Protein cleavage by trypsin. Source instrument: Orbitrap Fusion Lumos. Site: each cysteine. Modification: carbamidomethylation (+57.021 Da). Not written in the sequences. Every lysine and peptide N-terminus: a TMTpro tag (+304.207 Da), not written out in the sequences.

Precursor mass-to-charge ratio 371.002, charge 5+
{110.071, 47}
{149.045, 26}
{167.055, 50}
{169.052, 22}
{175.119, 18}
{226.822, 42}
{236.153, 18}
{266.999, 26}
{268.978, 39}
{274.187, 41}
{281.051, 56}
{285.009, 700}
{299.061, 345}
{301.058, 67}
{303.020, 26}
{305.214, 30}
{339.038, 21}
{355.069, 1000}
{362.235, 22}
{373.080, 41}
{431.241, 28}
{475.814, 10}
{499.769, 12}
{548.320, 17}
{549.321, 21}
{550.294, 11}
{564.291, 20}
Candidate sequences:
1) RVGEDHEVHVDVR - 0.90
PTMs: only the fixed ones
Theoretical neutral mass: 1849.9719 Da
Share of listed intensity explained: 7%
Precursor neutral mass: 1849.974 Da
Fragment annotation:
  110.071 immonium H
  274.187 y2
  305.214 whole tag
  431.241 b5^2
  564.291 b7^2
  175.119 y1
  499.769 b6^2